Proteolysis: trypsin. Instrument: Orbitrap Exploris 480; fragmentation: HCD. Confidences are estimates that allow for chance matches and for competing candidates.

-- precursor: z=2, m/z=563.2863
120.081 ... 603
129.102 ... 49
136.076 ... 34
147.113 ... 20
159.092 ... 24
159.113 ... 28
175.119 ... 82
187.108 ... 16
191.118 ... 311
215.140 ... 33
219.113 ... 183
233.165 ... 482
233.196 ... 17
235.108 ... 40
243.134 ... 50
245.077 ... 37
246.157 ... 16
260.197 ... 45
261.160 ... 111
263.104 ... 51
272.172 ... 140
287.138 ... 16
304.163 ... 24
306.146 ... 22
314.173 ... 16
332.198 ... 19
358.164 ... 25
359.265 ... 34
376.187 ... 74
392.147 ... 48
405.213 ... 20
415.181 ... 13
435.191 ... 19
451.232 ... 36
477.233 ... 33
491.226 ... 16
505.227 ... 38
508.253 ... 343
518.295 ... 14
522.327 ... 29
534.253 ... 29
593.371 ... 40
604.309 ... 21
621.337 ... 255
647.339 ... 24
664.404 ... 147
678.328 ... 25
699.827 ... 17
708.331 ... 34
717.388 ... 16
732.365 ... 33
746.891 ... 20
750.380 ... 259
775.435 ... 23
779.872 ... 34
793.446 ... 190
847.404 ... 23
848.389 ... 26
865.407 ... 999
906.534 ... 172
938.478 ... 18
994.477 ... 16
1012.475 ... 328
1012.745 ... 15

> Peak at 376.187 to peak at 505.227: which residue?
It works out to 129.040, which fits glutamate (E) (residue mass 129.043).

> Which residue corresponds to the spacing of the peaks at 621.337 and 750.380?
Difference 129.043, in line with glutamate (E) (residue mass 129.043).

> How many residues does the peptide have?
Peptide length = 9 residues.

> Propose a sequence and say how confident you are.
LFDELGFER
Certainty: 99%

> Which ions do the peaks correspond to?
120.081 -> imm F, 175.119 -> y1+, 215.140 -> int(EL-CO), 233.165 -> a2+, 235.108 -> int(FD-CO), 243.134 -> int(EL), 245.077 -> int(DE), 261.160 -> b2+, 263.104 -> int(FD), 287.138 -> y2-NH3+, 304.163 -> y2+, 358.164 -> int(DEL), 376.187 -> b3+, 392.147 -> int(FDE), 415.181 -> int(DELG), 451.232 -> y3+, 477.233 -> a4+, 491.226 -> y4-NH3+, 505.227 -> b4+, 508.253 -> y4+, 604.309 -> y5-NH3+, 621.337 -> y5+, 732.365 -> y6-H2O+, 750.380 -> y6+, 847.404 -> y7-H2O+, 865.407 -> y7+, 1012.475 -> y8+
Apparently also in the isolation window: AFLEAAYVLK, charge 2, m/z 562.82; its peaks: 147.113 -> y1+, 219.113 -> b2+, 260.197 -> y2+, 332.198 -> b3+, 359.265 -> y3+, 522.327 -> y4+, 593.371 -> y5+, 664.404 -> y6+, 793.446 -> y7+, 906.534 -> y8+